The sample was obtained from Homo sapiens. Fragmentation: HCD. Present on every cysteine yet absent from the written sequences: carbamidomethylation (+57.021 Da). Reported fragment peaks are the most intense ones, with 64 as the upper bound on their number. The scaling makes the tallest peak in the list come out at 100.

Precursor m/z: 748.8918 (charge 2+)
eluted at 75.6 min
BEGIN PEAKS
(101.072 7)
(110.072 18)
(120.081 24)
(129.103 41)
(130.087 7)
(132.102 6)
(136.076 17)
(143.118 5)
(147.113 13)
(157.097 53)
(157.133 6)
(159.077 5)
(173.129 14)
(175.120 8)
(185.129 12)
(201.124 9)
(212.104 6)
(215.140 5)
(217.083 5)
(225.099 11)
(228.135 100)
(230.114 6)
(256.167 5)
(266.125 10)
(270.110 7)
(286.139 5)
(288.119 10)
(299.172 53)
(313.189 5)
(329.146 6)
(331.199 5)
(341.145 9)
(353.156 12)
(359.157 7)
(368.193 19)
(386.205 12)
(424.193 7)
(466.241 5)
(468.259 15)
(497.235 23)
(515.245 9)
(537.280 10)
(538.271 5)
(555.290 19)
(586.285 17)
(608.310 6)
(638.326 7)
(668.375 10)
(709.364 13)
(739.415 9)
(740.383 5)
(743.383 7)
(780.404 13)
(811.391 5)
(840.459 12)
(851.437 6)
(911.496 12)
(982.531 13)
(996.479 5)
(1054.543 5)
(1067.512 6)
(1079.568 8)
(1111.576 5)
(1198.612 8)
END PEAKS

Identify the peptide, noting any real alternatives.
[Carbamyl]-LAASEAATAISHQAI, probability 99%

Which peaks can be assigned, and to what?
- 101.072: Imm-Q
- 110.072: Imm-H
- 129.103: a(1)
- 132.102: y(1)
- 157.097: b(1)
- 159.077: int AS
- 173.129: int IS-CO
- 185.129: y(2)-H2O
- 201.124: int IS
- 212.104: int AAS-H2O
- 217.083: int SE
- 225.099: int SH
- 228.135: b(2)
- 230.114: int AAS
- 266.125: int HQ
- 270.110: int ASE-H2O
- 288.119: int ASE
- 299.172: b(3)
- 313.189: y(3)-H2O
- 331.199: y(3)
- 353.156: int SHQ
- 359.157: int AASE
- 368.193: b(4)-H2O
- 386.205: b(4)
- 424.193: int SHQA
- 466.241: int ISHQ
- 468.259: y(4)
- 497.235: b(5)-H2O
- 515.245: b(5)
- 537.280: y(5)-H2O
- 555.290: y(5)
- 586.285: b(6)
- 668.375: y(6)
- 739.415: y(7)
- 740.383: p-NH3++
- 811.391: b(9)-H2O
- 840.459: y(8)
- 911.496: y(9)
- 982.531: y(10)
- 1111.576: y(11)
- 1198.612: y(12)

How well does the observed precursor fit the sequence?
Using the theoretical m/z of 748.8888, one obtains an error of +4.0 ppm.